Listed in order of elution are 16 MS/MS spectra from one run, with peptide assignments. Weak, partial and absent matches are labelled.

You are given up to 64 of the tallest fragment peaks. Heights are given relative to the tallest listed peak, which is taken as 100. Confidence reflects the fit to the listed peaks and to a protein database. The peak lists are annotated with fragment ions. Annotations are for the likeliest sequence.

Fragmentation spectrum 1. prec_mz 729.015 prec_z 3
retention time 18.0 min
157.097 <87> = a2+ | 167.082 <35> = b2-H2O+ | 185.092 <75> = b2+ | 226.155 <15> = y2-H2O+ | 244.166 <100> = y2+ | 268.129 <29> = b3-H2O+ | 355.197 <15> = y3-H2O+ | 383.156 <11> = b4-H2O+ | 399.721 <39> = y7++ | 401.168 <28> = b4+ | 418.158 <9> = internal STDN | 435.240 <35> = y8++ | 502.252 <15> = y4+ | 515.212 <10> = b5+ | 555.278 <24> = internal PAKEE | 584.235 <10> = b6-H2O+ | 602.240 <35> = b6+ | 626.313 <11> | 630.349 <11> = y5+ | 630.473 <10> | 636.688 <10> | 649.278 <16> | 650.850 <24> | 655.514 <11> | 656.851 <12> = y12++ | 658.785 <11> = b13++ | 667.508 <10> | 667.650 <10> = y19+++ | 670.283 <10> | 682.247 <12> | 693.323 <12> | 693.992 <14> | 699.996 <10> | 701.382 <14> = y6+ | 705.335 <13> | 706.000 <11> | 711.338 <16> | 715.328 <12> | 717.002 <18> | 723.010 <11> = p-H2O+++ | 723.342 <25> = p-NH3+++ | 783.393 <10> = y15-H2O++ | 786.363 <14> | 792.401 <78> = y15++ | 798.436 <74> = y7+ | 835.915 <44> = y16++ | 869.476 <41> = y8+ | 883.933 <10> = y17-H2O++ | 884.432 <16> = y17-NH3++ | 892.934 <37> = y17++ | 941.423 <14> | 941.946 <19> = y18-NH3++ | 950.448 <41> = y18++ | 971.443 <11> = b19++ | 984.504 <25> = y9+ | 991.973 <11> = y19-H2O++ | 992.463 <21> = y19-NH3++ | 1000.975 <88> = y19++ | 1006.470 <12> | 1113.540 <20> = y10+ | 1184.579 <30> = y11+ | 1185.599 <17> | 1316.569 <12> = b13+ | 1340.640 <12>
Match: [Delta:H(2)C(2)]-ASTDNSPSSKAEDAPAKEEPK, probability 80%

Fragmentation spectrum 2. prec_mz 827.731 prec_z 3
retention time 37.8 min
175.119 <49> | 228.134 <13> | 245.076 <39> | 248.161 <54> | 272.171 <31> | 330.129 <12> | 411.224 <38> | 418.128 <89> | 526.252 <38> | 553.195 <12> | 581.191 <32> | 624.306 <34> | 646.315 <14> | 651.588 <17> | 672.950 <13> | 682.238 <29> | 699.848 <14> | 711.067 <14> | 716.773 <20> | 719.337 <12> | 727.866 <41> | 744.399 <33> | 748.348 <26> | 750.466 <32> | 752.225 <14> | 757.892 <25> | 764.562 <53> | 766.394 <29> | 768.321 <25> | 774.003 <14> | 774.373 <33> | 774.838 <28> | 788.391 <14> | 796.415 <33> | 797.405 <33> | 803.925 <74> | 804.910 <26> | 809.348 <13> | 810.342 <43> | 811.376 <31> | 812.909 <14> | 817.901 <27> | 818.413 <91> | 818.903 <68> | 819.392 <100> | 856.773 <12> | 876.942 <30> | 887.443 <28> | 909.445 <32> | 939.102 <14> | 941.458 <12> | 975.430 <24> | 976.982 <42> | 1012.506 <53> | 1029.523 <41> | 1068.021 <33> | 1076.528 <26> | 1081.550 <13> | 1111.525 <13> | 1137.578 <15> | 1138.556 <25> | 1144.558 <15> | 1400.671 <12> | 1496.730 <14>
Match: not identified

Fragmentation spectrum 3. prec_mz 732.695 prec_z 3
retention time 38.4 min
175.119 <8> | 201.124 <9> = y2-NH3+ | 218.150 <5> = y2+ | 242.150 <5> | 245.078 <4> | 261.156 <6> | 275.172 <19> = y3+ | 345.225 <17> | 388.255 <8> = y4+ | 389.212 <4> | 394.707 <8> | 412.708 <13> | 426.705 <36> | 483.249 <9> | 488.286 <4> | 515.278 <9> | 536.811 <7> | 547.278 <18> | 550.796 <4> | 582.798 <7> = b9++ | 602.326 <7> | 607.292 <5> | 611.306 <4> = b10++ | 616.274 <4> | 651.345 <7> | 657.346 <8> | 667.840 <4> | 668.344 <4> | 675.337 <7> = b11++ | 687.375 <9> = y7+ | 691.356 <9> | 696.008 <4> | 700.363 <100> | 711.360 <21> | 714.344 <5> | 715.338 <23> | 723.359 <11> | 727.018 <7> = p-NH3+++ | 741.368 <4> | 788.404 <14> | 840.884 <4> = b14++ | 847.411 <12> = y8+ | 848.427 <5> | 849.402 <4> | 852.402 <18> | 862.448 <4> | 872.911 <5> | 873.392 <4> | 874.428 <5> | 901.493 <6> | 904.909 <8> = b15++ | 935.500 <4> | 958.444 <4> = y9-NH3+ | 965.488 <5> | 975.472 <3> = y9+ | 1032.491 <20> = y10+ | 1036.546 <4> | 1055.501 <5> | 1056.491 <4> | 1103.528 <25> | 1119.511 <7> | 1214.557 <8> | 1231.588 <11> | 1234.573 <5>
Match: MREIVLT[Phospho]QIGQC[Carbamidomethyl]GNQIGAK, probability 85%

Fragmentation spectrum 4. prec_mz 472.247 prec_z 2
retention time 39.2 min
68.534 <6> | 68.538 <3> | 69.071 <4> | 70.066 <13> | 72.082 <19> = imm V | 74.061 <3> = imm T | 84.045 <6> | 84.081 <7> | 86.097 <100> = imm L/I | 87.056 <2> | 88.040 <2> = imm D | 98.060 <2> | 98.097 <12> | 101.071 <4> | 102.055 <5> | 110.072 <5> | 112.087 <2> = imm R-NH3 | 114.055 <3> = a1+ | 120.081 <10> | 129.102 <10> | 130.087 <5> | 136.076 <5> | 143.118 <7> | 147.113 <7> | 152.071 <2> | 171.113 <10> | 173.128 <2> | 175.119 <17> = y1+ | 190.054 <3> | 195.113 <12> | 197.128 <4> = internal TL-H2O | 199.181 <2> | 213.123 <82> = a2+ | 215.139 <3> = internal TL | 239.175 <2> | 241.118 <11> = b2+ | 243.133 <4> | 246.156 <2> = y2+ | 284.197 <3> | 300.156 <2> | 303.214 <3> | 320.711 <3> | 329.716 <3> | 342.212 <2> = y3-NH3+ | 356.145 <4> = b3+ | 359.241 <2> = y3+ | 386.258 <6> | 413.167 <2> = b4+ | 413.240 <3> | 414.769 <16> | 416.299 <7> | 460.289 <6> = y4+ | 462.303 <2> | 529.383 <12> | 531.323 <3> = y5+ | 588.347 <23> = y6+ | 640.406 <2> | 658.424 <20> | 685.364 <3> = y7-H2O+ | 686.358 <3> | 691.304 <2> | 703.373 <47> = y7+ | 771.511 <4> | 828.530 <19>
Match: [Delta:H(2)C(2)]-DVDGATLAR, probability 80%

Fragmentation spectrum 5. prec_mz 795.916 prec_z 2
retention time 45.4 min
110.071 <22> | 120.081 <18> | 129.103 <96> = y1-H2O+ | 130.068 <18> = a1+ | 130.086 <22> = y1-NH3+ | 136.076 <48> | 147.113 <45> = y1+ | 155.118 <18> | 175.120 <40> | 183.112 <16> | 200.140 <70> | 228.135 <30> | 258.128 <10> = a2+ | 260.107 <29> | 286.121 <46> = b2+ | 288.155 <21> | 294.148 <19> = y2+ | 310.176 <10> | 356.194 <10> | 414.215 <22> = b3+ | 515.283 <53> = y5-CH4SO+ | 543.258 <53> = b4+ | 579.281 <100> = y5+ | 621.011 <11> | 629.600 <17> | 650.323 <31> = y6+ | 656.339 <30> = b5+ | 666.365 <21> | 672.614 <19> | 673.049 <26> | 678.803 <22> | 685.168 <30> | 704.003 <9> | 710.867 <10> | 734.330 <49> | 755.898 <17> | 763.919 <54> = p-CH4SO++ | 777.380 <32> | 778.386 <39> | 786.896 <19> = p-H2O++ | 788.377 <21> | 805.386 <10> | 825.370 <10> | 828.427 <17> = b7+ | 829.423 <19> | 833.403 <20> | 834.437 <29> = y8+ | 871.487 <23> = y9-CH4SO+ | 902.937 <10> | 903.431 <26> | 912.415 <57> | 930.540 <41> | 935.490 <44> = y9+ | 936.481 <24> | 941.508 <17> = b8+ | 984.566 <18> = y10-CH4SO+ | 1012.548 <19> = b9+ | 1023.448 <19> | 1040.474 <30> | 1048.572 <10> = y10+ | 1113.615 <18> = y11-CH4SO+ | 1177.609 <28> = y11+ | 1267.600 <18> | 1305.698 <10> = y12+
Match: [Delta:H(2)C(2)]-MQKEITALAPSTM[Oxidation]K, probability 90%

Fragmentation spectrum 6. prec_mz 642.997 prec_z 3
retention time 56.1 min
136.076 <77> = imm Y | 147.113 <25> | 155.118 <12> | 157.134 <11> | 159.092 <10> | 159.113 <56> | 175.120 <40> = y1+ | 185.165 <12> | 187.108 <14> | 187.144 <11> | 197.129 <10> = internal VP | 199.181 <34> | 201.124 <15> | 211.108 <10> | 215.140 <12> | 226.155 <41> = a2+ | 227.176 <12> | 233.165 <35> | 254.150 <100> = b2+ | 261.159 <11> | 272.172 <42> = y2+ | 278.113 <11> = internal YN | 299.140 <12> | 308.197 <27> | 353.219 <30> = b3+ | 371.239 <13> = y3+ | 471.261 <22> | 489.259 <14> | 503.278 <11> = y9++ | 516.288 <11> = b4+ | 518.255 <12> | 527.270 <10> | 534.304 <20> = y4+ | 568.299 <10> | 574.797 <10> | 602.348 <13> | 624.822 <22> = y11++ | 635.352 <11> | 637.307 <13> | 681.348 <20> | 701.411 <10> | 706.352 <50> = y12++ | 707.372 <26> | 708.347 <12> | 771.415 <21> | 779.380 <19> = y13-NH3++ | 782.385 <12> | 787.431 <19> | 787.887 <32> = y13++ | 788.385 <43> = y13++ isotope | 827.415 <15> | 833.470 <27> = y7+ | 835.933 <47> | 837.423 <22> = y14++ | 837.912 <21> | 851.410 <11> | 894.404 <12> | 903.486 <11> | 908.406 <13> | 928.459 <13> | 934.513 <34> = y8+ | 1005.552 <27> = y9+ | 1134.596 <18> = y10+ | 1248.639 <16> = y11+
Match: [Delta:H(2)C(2)]-INVYYNEATGNKYVPR, probability 85%

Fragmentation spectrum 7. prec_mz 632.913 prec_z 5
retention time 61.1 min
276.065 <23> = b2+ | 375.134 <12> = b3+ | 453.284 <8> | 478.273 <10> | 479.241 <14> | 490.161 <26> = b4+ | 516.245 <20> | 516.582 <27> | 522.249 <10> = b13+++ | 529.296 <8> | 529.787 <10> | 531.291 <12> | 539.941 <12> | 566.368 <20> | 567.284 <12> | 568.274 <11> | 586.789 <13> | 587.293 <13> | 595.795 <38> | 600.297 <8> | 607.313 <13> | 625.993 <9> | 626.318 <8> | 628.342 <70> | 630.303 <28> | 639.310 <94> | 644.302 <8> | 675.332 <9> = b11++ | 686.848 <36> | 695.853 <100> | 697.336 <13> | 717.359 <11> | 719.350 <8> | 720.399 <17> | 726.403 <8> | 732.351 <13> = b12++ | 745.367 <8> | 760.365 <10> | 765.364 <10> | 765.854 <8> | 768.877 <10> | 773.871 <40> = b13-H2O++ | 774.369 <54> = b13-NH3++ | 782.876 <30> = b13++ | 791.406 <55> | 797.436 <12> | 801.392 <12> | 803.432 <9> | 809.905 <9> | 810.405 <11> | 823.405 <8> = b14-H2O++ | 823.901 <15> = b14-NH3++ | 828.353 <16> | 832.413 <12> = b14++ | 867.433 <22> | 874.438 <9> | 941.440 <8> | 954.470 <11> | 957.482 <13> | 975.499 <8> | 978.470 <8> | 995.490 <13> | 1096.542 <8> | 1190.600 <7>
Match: C[Carbamidomethyl]DVDIRKDLYANTVLSGGTTMYPDIADR via the M+1 peak, probability 55%

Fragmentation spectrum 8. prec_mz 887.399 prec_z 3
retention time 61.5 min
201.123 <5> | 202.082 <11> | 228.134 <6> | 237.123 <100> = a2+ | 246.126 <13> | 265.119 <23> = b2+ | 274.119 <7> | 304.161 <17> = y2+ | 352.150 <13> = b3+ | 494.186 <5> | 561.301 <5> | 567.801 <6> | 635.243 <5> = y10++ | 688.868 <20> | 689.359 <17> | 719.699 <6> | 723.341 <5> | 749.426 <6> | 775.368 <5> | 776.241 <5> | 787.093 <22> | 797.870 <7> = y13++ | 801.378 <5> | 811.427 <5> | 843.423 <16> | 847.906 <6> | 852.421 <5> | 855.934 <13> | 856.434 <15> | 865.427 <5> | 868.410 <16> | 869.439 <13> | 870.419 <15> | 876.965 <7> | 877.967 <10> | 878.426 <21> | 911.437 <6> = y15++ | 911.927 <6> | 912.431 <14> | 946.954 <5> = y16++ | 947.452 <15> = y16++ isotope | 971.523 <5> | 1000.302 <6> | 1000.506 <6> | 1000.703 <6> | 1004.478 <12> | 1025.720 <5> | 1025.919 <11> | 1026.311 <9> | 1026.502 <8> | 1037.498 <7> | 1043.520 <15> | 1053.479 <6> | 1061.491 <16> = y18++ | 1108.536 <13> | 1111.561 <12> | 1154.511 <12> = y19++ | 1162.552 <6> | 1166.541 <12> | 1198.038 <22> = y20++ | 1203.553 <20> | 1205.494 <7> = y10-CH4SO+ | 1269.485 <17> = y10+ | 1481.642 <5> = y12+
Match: TYSWDNAQVILVGNKC[Carbamidomethyl]DM[Oxidation]EDER via the M+1 peak, probability 45%; or TYSWDNAQVLLVGNKC[Carbamidomethyl]DM[Oxidation]EDER via the M+1 peak, probability 45%
Mass alone cannot separate the I and L versions.

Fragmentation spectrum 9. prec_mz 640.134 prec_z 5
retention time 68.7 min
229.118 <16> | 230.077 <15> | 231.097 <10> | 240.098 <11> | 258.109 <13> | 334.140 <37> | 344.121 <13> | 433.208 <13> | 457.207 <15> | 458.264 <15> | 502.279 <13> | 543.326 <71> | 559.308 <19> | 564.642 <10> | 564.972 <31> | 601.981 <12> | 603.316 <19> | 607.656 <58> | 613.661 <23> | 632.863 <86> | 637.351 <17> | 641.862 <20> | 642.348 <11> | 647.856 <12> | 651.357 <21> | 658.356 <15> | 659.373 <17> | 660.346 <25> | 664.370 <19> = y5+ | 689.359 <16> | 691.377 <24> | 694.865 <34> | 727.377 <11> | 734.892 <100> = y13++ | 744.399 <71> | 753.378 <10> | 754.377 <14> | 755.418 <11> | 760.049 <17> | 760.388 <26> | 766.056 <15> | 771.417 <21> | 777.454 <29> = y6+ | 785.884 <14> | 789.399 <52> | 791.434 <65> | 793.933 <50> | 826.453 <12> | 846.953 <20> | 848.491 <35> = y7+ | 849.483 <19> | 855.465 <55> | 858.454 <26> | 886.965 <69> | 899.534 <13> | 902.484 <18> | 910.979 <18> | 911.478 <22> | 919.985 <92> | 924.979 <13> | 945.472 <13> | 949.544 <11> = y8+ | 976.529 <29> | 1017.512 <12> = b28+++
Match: VAVC[Carbamidomethyl]DIPPRGLKM[Oxidation]SSTFIGN[Deamidated]STAIQELFK, probability 60%; or VAVC[Carbamidomethyl]DIPPRGLKM[Oxidation]SSTFIGNSTAIQELFK via the M+1 peak, probability 25%
The extra dalton could be deamidation or an isotope peak.

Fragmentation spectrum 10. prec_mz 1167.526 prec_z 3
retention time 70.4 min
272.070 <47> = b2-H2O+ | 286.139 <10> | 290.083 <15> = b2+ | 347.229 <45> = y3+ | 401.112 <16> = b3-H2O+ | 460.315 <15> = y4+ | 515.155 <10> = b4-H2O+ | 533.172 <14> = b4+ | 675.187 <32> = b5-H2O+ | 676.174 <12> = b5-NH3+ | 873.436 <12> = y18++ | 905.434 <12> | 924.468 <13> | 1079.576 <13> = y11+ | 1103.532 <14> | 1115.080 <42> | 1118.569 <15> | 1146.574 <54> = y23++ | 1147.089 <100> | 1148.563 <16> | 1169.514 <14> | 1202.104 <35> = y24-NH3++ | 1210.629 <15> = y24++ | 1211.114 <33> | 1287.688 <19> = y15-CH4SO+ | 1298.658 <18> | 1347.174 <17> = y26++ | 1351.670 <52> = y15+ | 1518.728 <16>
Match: EC[Carbamidomethyl]ENC[Carbamidomethyl]DC[Carbamidomethyl]LQGFQLTH[Carbamidomethyl]SLGGGTGSGM[Oxidation]GTLLISK, probability 35%

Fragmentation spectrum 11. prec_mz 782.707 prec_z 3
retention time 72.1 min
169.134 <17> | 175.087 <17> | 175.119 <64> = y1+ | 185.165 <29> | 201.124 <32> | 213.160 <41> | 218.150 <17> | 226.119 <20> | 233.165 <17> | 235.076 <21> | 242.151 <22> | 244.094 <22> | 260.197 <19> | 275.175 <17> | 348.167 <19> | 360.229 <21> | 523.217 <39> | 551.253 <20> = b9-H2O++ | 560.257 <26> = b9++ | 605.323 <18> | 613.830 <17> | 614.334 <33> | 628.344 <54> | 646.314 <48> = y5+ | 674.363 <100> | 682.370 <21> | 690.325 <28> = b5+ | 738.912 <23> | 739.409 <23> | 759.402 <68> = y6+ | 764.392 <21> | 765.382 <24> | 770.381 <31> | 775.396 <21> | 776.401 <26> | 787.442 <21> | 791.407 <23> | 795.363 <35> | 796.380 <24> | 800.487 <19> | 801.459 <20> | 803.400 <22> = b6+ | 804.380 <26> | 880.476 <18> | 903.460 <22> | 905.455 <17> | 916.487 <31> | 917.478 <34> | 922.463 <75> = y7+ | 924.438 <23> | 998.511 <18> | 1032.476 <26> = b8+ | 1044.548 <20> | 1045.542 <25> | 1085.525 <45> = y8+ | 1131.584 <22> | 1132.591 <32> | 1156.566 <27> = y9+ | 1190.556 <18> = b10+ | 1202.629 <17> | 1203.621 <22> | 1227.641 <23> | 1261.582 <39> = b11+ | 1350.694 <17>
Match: [Delta:H(2)C(2)]-SREYQLNDSAAYYLNDLER, probability 30%

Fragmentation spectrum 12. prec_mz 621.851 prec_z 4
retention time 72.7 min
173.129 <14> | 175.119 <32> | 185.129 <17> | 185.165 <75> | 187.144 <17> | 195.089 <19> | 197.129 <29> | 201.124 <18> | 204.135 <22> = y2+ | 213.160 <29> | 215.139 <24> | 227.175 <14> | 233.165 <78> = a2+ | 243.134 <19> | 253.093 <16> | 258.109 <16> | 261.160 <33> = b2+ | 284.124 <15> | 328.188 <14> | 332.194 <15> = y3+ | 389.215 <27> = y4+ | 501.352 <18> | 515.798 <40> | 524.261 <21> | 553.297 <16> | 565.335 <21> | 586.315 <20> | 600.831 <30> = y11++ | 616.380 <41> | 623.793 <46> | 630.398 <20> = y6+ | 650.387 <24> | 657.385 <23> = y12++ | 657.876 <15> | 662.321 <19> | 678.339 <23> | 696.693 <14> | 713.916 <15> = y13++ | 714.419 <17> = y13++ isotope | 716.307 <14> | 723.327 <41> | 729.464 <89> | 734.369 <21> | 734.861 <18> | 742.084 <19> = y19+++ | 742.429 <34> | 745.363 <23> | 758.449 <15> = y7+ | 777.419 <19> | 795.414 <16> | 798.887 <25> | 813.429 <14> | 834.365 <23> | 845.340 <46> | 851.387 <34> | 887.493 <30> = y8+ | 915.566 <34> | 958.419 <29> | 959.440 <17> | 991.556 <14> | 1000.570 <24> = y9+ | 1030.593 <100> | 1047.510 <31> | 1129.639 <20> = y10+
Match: FLEQQNK[Carbamidomethyl]ILLAELEQLKGQGK, probability 60%; or FLE[Carbamidomethyl]QQNKILLAELEQLKGQGK, probability 10%
The peaks do not settle the modification site.

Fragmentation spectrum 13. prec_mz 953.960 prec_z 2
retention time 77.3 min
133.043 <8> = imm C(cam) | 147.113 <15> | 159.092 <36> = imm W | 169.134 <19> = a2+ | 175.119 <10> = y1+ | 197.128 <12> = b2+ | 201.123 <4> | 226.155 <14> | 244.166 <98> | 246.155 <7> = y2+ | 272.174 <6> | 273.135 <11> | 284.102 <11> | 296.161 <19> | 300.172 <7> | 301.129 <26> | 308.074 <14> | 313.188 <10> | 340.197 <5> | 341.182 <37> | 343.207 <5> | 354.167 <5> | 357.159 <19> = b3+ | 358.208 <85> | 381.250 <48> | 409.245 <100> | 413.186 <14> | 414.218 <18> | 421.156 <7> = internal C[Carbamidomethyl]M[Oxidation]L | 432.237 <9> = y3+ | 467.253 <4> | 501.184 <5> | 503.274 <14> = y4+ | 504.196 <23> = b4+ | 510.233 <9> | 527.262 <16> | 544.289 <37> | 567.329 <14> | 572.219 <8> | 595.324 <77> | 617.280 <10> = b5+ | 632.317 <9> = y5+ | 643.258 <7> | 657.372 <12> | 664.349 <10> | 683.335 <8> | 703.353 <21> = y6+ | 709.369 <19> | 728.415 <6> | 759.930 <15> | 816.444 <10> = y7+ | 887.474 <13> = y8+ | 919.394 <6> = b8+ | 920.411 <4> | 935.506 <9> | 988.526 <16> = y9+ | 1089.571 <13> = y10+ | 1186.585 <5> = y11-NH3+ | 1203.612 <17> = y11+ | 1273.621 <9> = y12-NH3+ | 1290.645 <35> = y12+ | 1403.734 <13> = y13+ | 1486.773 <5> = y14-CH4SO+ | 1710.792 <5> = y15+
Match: [Delta:H(2)C(2)]-AVC[Carbamidomethyl]M[Oxidation]LSNTTAIAEAWAR, probability 80%

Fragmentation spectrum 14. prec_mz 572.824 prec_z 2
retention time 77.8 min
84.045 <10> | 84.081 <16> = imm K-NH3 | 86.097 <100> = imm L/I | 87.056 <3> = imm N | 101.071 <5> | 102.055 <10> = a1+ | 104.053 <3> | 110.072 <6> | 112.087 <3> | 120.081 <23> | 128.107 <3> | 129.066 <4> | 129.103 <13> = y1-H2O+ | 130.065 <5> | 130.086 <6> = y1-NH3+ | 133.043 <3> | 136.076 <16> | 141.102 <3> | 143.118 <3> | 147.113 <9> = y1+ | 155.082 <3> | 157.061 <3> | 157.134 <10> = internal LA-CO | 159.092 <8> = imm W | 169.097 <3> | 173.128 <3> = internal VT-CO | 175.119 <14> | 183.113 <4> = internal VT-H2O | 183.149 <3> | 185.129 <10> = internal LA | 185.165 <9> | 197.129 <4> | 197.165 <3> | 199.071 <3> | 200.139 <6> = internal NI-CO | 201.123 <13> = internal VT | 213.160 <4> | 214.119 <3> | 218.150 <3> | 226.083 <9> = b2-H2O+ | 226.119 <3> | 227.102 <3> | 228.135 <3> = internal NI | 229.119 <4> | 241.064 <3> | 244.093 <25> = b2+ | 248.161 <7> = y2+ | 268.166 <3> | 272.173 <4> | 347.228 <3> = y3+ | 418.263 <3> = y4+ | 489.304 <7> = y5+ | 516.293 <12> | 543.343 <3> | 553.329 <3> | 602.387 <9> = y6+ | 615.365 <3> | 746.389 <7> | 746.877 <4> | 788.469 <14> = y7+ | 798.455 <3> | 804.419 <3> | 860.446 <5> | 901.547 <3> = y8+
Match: [Acetyl]-SNIWLAAVTK, probability 85%

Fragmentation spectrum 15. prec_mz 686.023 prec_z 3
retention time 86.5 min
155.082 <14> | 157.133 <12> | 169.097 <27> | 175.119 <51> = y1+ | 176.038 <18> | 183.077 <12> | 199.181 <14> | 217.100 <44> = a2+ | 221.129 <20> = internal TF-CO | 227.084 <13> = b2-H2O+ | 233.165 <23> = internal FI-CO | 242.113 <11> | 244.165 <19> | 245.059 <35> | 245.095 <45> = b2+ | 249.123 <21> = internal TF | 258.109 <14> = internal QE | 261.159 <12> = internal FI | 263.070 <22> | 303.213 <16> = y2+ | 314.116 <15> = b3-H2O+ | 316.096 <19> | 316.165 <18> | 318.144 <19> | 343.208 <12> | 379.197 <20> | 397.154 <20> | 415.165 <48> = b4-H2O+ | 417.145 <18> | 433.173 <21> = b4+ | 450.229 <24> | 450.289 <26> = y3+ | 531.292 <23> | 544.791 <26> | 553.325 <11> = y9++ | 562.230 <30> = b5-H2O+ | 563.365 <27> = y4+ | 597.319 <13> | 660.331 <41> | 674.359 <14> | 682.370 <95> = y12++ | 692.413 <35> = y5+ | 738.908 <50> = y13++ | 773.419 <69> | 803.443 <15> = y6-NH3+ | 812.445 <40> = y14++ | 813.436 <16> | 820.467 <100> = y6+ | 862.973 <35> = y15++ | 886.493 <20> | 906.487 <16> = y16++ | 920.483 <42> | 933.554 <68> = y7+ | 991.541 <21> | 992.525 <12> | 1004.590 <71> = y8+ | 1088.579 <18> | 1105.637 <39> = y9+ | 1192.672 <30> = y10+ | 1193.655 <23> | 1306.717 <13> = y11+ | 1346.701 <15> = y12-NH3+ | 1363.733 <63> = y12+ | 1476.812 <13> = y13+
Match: [Delta:H(2)C(2)]-MSSTFIGNSTAIQELFKR, probability 85%

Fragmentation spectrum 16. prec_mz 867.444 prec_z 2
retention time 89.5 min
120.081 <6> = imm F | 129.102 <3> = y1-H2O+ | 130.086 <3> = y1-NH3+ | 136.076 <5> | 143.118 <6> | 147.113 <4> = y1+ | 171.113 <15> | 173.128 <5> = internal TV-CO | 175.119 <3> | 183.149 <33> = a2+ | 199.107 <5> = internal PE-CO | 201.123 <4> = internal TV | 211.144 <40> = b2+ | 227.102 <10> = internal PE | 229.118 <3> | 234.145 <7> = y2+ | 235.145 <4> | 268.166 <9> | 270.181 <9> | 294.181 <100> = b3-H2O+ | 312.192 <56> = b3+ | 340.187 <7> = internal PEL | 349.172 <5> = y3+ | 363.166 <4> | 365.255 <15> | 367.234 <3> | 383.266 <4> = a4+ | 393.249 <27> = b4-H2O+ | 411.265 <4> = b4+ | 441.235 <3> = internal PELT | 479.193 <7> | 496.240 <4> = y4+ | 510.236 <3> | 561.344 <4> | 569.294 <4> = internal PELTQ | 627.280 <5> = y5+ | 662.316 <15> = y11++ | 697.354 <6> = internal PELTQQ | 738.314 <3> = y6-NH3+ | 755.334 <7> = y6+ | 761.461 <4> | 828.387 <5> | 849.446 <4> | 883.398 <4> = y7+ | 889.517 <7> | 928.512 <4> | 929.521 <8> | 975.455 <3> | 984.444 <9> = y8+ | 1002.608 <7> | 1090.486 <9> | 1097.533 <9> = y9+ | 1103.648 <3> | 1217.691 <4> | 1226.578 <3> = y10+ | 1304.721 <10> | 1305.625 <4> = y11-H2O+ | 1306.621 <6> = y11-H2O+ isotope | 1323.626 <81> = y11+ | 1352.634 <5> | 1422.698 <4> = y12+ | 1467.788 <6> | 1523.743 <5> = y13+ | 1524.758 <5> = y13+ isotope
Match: [Delta:H(2)C(2)]-ALTVPELTQQMFDSK, probability 85%

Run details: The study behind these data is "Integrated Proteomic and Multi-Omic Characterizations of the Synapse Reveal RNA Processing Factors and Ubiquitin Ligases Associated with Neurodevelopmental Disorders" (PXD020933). The study's record names Homo sapiens and Mus musculus. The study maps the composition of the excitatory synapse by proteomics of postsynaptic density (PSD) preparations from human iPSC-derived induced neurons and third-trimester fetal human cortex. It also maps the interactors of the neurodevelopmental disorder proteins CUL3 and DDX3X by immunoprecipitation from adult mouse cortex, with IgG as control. Recorded for this sample: strain: hiPSC-derived induced neurons; material: induced neurons; time: 3 weeks; extract: postsynaptic density fraction. The digesting enzyme was trypsin. Spectra were acquired by HCD fragmentation; the instrument was Q Exactive.